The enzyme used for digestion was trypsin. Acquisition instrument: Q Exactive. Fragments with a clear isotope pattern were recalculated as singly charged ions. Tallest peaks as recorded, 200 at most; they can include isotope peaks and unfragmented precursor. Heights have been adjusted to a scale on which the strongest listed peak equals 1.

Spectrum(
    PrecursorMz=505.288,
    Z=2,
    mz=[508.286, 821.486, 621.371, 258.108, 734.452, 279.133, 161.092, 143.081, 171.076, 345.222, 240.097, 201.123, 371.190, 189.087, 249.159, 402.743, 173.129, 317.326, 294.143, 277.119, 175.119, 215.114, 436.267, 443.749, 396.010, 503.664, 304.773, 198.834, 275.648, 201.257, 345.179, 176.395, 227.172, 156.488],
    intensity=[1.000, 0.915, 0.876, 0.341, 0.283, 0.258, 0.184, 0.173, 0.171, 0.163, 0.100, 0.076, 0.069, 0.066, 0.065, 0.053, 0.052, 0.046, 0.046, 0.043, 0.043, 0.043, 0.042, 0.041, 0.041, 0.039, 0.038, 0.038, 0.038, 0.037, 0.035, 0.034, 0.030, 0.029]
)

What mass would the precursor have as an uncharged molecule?
1008.561 Da, from (m/z − 1.00728) × 2.

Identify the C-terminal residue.
Arginine, symbol R.

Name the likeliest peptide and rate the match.
STSLLYLGR
Confidence: almost certain, 99%

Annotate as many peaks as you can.
508.29 -> y4 | 821.49 -> y7 | 621.37 -> y5 | 258.11 -> b3-H2O | 734.45 -> y6 | 161.09 -> a2 | 171.08 -> b2-H2O | 345.22 -> y3 | 201.12 -> int SL | 371.19 -> b4-H2O | 189.09 -> b2 | 173.13 -> int SL-CO | 175.12 -> y1 | 215.11 -> y2-NH3

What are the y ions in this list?
y1, y3, y4, y5, y6 and y7.

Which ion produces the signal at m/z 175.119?
At m/z 175.119: y1, corresponding to the last residue (R), charge 1+.

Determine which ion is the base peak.
For m/z 508.286, the assignment is y4: the last 4 residues (YLGR), charge 1+.